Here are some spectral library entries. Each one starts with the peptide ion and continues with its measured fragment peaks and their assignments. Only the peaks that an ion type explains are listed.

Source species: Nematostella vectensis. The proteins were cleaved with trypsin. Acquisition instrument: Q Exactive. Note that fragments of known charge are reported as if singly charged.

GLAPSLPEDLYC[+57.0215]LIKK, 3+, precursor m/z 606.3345
129.102	6	y(1)-H2O
130.086	2	y(1)-NH3
136.076	6	immonium Y
141.102	3	internal AP-CO
143.118	53	a(2)
147.113	3	y(1)
157.097	4	internal PS-CO
167.082	14	internal PS-H2O
169.098	2	internal AP
171.113	46	b(2)
173.129	3	internal SL-CO
185.092	12	internal PS
199.108	3	internal PE-CO
201.124	1	internal SL
227.103	4	internal PE
229.118	3	internal DL
238.118	2	internal APS-H2O
242.150	7	b(3)
256.129	2	internal APS
275.207	6	y(2)
280.165	13	internal PSL-H2O
298.176	6	internal PSL
342.130	4	internal PED
455.214	2	internal LPED
501.375	2	y(4)
618.273	2	internal PEDLY
630.837	1	y(10)-H2O++
639.300	6	internal PSLPED
661.406	6	y(5)
823.946	4	y(14)++
824.467	11	y(6)
937.554	6	y(7)
1052.584	5	y(8)
1181.631	2	y(9)
1278.676	100	y(10)
1391.752	15	y(11)
1478.790	12	y(12)
1575.843	70	y(13)
Certainty: near certain

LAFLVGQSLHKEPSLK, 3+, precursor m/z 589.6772
129.102	11	y(1)-H2O
130.086	5	y(1)-NH3
147.113	8	y(1)
157.134	27	a(2)
185.128	26	b(2)
185.164	4	internal LV-CO
191.118	4	internal AF-CO
213.159	3	internal LV
219.113	5	internal AF
233.165	22	internal FL-CO
260.197	4	y(2)
261.160	16	internal FL
332.197	27	b(3)
444.281	28	y(4)
555.313	3	y(5)-H2O
573.326	5	y(5)
574.829	3	y(10)-H2O++
603.337	3	y(11)-H2O++
701.418	10	y(6)
838.480	15	y(7)
951.570	3	y(8)
1038.593	10	y(9)
1149.635	5	y(10)-NH3
1206.650	5	y(11)-NH3
1223.673	71	y(11)
1304.732	8	y(12)-H2O
1322.742	100	y(12)
1582.898	47	y(14)
1653.932	21	y(15)
Certainty: near certain

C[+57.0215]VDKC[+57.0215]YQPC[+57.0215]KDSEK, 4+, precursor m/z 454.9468
129.103	99	y(1)-H2O
130.086	22	y(1)-NH3
133.043	27	a(1)
136.076	92	immonium Y
147.113	39	y(1)
226.118	24	internal QP
232.112	67	a(2)
244.129	7	internal DK
292.129	4	internal YQ
363.187	22	y(3)
375.132	5	b(3)
404.158	7	internal DKC[+57.0215]
478.214	23	y(4)
487.718	19	y(8)-NH3++
519.894	9	y(12)+++
606.309	14	y(5)
646.230	6	b(5)-NH3
657.777	18	y(10)++
663.259	5	b(5)
717.287	8	internal PC[+57.0215]KDSE
766.337	13	y(6)
845.374	4	y(7)-H2O
863.391	100	y(7)
1154.521	14	y(9)
Certainty: near certain